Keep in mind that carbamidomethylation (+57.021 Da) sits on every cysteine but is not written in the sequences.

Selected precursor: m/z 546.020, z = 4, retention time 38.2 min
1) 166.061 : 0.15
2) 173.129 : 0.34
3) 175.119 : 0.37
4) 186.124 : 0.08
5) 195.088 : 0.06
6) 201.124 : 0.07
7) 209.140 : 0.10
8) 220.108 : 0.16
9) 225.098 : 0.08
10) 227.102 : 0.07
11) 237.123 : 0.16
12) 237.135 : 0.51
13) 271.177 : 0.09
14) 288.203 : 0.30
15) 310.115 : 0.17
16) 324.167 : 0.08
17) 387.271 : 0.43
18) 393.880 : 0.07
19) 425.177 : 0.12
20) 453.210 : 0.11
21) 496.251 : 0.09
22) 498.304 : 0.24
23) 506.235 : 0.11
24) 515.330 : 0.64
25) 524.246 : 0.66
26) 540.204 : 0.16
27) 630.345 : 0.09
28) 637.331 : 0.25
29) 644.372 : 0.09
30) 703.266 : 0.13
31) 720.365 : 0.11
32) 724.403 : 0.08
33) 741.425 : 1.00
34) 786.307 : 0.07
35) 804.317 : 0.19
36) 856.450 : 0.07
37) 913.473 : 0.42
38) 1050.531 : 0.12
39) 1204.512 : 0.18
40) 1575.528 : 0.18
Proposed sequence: VHSEAITYTEHGDPEQVLR (secure, 99%)
Mods: none
Formula: C94H145N27O33
Explained intensity: 76%
Backbone bonds with an ion: 14 of 18
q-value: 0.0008
Order not fixed by the main ion series: V1-H2, T7-E10
Peak labels: 175.119 [y1], 195.088 [int HG], 209.140 [a2], 225.098 [int HS], 227.102 [int PE], 237.135 [b2], 271.177 [y2-NH3], 288.203 [y2], 310.115 [int HGD], 324.167 [b3], 387.271 [y3], 425.177 [int HSEA], 453.210 [b4], 496.251 [a5], 498.304 [y4-NH3], 506.235 [b5-H2O], 515.330 [y4], 524.246 [b5], 637.331 [b6], 644.372 [y5], 720.365 [b7-H2O], 724.403 [y6-NH3], 741.425 [y6], 856.450 [y7], 913.473 [y8], 1050.531 [y9]

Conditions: The specimen is from Schistosoma mansoni. Conditions of this sample: material: esophageal fragment; time: adult, 45 days after mouse infection. Enzymatic digestion was performed using trypsin.